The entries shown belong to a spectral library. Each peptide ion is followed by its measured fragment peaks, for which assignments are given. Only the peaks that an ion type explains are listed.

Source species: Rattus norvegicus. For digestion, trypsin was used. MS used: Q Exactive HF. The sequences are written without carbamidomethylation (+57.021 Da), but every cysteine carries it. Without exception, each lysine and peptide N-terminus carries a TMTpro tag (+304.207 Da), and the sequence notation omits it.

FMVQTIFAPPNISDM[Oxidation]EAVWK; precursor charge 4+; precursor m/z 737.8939
- 120.08 | 180 = imm F
- 159.09 | 140 = imm W
- 212.10 | 197 = int. PN
- 228.13 | 35 = int. VQ
- 305.21 | 44 = intact tag
- 309.16 | 104 = int. PPN
- 325.19 | 32 = int. PNI
- 422.24 | 115 = int. PPNI
- 451.32 | 505 = y1
- 452.28 | 138 = b1
- 509.27 | 63 = int. PPNIS
- 583.32 | 553 = b2
- 620.37 | 118 = y2-NH3
- 624.30 | 177 = int. PPNISD
- 637.40 | 992 = y2
- 654.40 | 49 = a3
- 682.39 | 790 = b3
- 807.50 | 112 = y4
- 810.45 | 482 = b4
- 883.50 | 34 = a5
- 893.49 | 1000 = b5-H2O
- 911.50 | 748 = b5
- 936.55 | 48 = y5
- 996.59 | 37 = a6
- 1006.57 | 308 = b6-H2O
- 1019.58 | 38 = y6-CH4SO
- 1024.58 | 201 = b6
- 1083.58 | 29 = y6
- 1134.61 | 31 = y7-CH4SO
- 1171.65 | 146 = b7
- 1221.64 | 53 = y8-CH4SO
- 1224.68 | 64 = b8-H2O
- 1242.69 | 142 = b8
- 1285.64 | 48 = y8
- 1545.82 | 33 = y11-CH4SO
- 1609.82 | 49 = y11
- 1642.87 | 437 = y12-CH4SO
- 1688.86 | 42 = y12-H2O
- 1706.87 | 530 = y12
Match probability: 0.99

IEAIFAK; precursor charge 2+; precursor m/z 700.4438
- 120.08 | 143 = imm F
- 305.21 | 211 = intact tag
- 314.17 | 19 = int. EAI
- 390.30 | 131 = a1
- 418.30 | 260 = b1
- 451.32 | 329 = y1
- 519.35 | 29 = a2
- 522.36 | 208 = y2
- 547.34 | 244 = b2
- 590.38 | 40 = a3
- 618.38 | 388 = b3
- 669.43 | 336 = y3
- 691.44 | 21 = parent-H2O(2+)
- 703.47 | 63 = a4
- 731.46 | 380 = b4
- 782.51 | 121 = y4
- 850.54 | 33 = a5
- 853.55 | 120 = y5
- 878.53 | 248 = b5
- 949.57 | 140 = b6
- 964.58 | 21 = y6-H2O
- 982.59 | 168 = y6
- 1399.88 | 1000 = parent
Match probability: 0.95
Other contenders: LEALFAK (prob. 0.05)

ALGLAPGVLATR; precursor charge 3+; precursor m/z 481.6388
- 155.08 | 195 = int. PG
- 158.09 | 20 = y1-NH3
- 175.12 | 86 = y1
- 254.15 | 151 = int. PGV
- 259.14 | 32 = y2-NH3
- 276.17 | 23 = y2
- 305.21 | 66 = intact tag
- 330.18 | 22 = y3-NH3
- 347.20 | 93 = y3
- 348.26 | 40 = a1
- 367.23 | 32 = int. PGVL
- 376.25 | 139 = b1
- 438.27 | 23 = int. PGVLA
- 460.29 | 227 = y4
- 489.34 | 112 = b2
- 546.36 | 817 = b3
- 616.38 | 540 = y6
- 631.45 | 159 = a4
- 659.44 | 531 = b4
- 696.40 | 37 = y7-NH3
- 702.48 | 25 = a5
- 713.43 | 1000 = y7
- 730.48 | 204 = b5
- 784.47 | 55 = y8
Match probability: 0.99